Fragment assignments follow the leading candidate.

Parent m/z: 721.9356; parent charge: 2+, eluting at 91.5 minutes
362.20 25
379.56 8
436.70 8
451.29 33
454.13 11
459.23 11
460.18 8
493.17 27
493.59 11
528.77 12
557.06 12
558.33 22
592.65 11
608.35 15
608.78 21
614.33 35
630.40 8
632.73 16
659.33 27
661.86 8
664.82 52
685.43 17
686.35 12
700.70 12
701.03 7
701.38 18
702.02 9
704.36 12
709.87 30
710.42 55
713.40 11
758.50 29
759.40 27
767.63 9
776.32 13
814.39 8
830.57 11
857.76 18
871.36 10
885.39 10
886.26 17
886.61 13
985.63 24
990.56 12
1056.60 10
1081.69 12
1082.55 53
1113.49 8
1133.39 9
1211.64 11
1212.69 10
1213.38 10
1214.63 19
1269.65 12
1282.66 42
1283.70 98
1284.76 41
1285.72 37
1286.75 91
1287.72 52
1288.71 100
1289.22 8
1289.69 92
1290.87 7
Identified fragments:
| m/z | ion |
|---|---|
| 685.43 | y7 |
| 814.39 | y8 +E |
| 885.39 | y9 +A |
| 1081.69 | y11 +PV |
| 362.20 | b1 +(tmtpro)-G |
| 558.33 | b3 +PV |
| 758.50 | b5 +AE |
| 871.36 | b6 +L |
| 1211.64 | b10 |
| 459.23 | y5 or b2 |
| 1212.69 | b10 13C |
Proposed sequence: (tmtpro)-GPVAELLAGVGR
Match probability: 0.90
Modifications: a TMTpro tag on the N-terminus
Formula: C58[13C]7H112N16[15N]2O18
Monoisotopic mass: 1441.8578 Da
Mass error: -0.8 ppm

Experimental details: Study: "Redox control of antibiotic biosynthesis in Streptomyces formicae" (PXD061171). The sample is from Streptomyces formicae. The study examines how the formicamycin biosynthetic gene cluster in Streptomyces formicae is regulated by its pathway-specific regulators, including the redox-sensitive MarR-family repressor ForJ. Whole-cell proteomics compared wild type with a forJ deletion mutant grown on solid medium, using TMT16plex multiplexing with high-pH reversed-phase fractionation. Proteolytic enzyme: trypsin. Mass spectrometer Orbitrap Eclipse, fragmentation CID. Low-resolution MS/MS; allow 0.5 m/z on fragment masses.